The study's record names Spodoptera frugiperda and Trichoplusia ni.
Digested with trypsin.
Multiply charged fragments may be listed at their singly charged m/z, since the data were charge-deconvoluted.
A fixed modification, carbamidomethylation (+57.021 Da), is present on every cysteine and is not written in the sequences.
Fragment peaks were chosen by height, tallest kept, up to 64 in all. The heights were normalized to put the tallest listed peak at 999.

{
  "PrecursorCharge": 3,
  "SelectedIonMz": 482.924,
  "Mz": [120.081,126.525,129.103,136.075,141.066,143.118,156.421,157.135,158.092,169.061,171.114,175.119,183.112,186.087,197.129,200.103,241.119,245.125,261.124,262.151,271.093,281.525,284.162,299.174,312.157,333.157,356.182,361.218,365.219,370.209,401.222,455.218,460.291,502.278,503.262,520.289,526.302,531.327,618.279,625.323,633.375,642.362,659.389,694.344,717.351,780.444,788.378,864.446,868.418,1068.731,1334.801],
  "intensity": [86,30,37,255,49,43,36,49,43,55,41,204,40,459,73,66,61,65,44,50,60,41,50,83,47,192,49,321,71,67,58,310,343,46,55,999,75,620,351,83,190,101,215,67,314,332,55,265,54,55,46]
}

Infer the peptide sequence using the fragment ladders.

The precursor's neutral mass is 1445.750 Da, given m/z 482.924 and charge 3+.

The y ions, taken from the C-terminus, build up from water plus a proton (19.018):
y1 175.119: +156.101 = R
y2 262.151: +87.032 = S
y3 361.218: +99.067 = V
y4 460.291: +99.073 = V
y5 531.327: +71.036 = A
y6 659.389: +128.062 = Q
Taking the last y ion from MH+ leaves 787.37 = an unassigned stretch

For the b series, read from the N-terminus and start from a proton (1.007):
b2 261.124: +260.117 = a gap that may be L/I + M(+15.99), or P + Y (this step gives no order)
b(n) 618.279: +357.155 = an unassigned stretch
b(n) 717.351: +99.072 = V
b(n) 788.378: +71.027 = A

So far the sequence reads (260.117 Da)(357.155 Da)VAQAVVSR, with masses in place of the unread parts.

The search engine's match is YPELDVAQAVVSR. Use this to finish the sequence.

260.117 = YP (calculated 260.116)
357.155 = ELD (calculated 357.154)
Its calculated mass is 1445.751 Da, and the precursor gives 1445.750.

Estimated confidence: 0.99
Fragment ions:
- 136.075: Y immonium
- 143.118: int VA-CO
- 158.092: y1-NH3
- 171.114: int VA
- 175.119: y1
- 200.103: int AQ
- 245.125: y2-NH3
- 261.124: b2
- 262.151: y2
- 299.174: int VAQ
- 361.218: y3
- 370.209: int VAQA
- 455.218: int PELD
- 460.291: y4
- 520.289: y10-H2O(2+)
- 531.327: y5
- 618.279: b5
- 625.323: int PELDVA
- 642.362: y12(2+)
- 659.389: y6
- 717.351: b6
- 788.378: b7